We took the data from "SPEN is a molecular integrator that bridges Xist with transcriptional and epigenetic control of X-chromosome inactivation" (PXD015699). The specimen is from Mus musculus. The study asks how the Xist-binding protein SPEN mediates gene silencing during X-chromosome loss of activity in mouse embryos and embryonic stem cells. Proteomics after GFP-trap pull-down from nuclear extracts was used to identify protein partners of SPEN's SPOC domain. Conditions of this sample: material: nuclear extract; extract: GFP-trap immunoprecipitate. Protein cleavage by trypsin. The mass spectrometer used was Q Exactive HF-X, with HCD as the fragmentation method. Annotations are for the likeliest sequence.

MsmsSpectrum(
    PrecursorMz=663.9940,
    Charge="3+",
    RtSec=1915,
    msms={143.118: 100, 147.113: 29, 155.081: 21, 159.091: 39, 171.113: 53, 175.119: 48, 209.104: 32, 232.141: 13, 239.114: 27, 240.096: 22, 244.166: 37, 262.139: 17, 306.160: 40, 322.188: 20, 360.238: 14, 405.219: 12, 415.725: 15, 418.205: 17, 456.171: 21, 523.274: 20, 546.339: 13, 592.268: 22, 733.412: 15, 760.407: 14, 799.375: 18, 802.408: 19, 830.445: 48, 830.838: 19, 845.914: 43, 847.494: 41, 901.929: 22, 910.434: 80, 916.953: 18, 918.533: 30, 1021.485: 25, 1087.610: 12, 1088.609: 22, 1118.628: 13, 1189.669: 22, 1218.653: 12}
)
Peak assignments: y1 +K at 147.11, y2 +P at 244.17, y7 at 830.45, y7 2+ at 415.73, y14 2+ at 845.91, y15 2+ +E at 910.43, b2 +AV at 171.11, y15-NH3 2+ at 901.93, a2 at 143.12
Proposed peptide: AVESTESRHYPVFENPK (strong)
Theoretical neutral mass: 1988.9592 Da
Share of listed intensity explained: 39%
Bond coverage: 5 of 16
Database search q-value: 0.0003
Protein match: Double-stranded RNA-specific adenosine deaminase (Adar, Q99MU3)
Location: 929-945
Species: Mus musculus
Observed mass: 1988.960 Da
Stretches of unproven order: A1-V2, S4-Y10, P11-N15